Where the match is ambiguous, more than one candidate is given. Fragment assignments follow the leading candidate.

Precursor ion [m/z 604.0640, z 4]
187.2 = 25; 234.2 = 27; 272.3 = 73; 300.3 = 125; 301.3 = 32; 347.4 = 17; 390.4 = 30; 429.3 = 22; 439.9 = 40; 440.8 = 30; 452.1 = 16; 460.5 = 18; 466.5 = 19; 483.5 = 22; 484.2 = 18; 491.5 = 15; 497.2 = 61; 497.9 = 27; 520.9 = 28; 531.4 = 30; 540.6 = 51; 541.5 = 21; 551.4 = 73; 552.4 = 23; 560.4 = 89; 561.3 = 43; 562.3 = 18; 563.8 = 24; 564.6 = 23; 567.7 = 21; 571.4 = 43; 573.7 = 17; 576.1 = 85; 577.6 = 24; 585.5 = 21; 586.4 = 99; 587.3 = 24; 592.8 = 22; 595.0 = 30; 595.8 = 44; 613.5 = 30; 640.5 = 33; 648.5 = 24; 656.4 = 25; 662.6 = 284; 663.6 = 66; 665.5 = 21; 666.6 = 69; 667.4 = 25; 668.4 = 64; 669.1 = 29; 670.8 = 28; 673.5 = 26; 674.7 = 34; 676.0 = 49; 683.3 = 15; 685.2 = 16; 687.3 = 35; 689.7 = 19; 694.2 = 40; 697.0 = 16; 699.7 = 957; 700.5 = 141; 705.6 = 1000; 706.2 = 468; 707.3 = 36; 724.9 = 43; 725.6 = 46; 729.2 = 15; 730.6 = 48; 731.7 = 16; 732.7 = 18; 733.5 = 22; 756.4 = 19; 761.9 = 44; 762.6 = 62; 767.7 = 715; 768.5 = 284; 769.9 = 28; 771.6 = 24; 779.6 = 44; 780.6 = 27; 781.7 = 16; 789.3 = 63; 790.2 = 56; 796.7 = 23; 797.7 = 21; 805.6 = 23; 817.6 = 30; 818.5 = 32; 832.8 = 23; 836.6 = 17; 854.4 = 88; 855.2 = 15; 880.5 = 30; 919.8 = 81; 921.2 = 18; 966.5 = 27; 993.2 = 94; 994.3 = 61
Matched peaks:
- 551.4: y4
- 779.6: y6 +ID
- 854.4: y14^2
- 919.8: y15^2 +M
- 993.2: y16^2 +F
- 662.6: y16^3
- 705.6: y17^3 +E
- 767.7: y18^3 +W
- 300.3: b2 +IW
- 429.3: b3 +E
- 576.1: b4 +F
- 552.4: y4+i
- 780.6: y6+i
Top candidate: IWEFMEELLTKDVIDEFKK
How sure: almost certain
Modified residues: none; Precursor mass error: -0.7 ppm; Share of listed intensity explained: 37%; Backbone bonds with an ion: 7 of 18; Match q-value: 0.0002; Measured neutral mass: 2412.227 Da; Order not fixed by the main ion series: E6-V13, I14-D15, E16-K19

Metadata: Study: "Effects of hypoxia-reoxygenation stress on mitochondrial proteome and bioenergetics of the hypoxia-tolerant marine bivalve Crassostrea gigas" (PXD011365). Taxonomy: Magallana gigas. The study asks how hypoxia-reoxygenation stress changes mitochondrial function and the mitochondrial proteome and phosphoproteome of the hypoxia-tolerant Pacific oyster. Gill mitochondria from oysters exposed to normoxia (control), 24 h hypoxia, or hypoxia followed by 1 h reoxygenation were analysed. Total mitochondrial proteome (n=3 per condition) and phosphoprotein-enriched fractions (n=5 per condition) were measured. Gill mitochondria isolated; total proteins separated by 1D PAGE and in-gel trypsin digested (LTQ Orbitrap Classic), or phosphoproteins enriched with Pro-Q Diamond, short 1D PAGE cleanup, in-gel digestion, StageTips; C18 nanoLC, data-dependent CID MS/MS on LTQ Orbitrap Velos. Experimental condition: material: gill mitochondria; extract: phosphoprotein-enriched mitochondrial proteins. The proteins underwent trypsin digestion. Fragment masses are of low resolution, good to about 0.5 m/z.